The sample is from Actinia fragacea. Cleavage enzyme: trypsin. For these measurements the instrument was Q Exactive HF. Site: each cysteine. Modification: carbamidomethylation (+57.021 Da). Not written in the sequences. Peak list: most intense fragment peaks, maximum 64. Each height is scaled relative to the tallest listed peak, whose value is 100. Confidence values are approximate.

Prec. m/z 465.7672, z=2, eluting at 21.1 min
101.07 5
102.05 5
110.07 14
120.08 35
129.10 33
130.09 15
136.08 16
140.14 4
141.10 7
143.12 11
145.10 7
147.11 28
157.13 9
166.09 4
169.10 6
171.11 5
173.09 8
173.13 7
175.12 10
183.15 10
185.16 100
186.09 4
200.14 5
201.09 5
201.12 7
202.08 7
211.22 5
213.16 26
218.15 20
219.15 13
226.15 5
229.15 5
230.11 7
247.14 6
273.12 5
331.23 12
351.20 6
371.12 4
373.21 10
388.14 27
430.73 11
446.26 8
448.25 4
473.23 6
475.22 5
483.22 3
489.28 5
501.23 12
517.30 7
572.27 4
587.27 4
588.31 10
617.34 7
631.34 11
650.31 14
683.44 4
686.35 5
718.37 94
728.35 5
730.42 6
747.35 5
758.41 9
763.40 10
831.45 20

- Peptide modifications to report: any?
  No, none to report.

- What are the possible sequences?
  #1 VLSNADIAK | confident

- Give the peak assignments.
  129.10 [y1-18] | 130.09 [y1-17] | 147.11 [y1] | 185.16 [a2] | 186.09 [int NA] | 200.14 [y2-18] | 201.12 [y2-17] | 202.08 [int SN] | 213.16 [b2] | 218.15 [y2] | 273.12 [int SNA] | 331.23 [y3] | 388.14 [int SNAD] | 446.26 [y4] | 517.30 [y5] | 631.34 [y6] | 718.37 [y7] | 831.45 [y8]

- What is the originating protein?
  Programmed cell death protein 4 (LOC116296343, A0A6P8HUW4, Actinia tenebrosa), residues 194 to 202.

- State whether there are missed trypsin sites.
  No, none.

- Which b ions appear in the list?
  b2.

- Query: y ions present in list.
  y1, y2, y3, y4, y5, y6, y7 and y8.